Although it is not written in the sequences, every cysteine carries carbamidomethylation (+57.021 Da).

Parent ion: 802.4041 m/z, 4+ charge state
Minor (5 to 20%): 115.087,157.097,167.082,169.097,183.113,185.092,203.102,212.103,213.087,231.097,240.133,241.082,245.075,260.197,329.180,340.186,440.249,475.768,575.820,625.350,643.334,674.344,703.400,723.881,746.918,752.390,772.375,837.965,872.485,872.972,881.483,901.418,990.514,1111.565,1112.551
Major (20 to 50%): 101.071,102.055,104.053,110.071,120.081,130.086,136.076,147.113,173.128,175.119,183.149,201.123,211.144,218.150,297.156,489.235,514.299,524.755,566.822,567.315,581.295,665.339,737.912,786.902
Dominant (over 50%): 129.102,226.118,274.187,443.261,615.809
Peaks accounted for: 147.113 [y1], 218.150 [y2], 443.261 [y4], 514.299 [y5], 643.334 [y6], 772.375 [y7], 901.418 [y8], 1111.565 [y10], 489.235 [b8^2], 524.755 [b9^2], 581.295 [b10^2], 674.344 [b12^2], 723.881 [b13^2], 752.390 [b14^2], 129.102 [y1-18], 130.086 [y1-17], 201.123 [y2-17], 329.180 [y3-17], 440.249 [b8-98^2], 475.768 [b9-98^2], 575.820 [b11-98^2], 615.809 [b11-18^2], 625.350 [b12-98^2], 665.339 [b12-18^2], 703.400 [b14-98^2], 746.918 [b15-98^2], 786.902 [b15-18^2], 157.097 [int. VG], 167.082 [int. SP-18], 169.097 [int. AP], 183.149 [int. PL-28], 185.092 [int. SP], 211.144 [int. PL], 226.118 [int. PQ], 297.156 [int. APQ], 340.186 [int. PLE], 101.071 [Imm-Q], 102.055 [Imm-E], 104.053 [Imm-M]
Leading candidate: RRLS(ph)AQGQAISVVGSLSSMSPLEEEAPQAK 99%
Mods: phosphorylation on S4 | Monoisotopic mass: 3205.5802 Da | Error: +2.2 ppm | Matched intensity: 66% | Cleavages seen: 14 of 29 | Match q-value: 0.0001 | Protein: Symplekin (SYMPK, Q92797) | Residues: 491-520 | Protein's organism: Homo sapiens | Neutral mass: 3205.587 Da

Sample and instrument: Source species: Homo sapiens. Cells lysed in guanidine HCl, trypsin digested, desalted on C18, phosphopeptides enriched by Fe3+-IMAC; nanoLC 3.5 h gradient on C18, Q Exactive Plus, data-dependent HCD, label-free. Recorded for this sample: health: multiple myeloma; strain: MM.1S; extract: phosphopeptide enrichment (Fe3+-IMAC). The protease here was trypsin. Precursors were fragmented using HCD; instrument: Q Exactive Plus.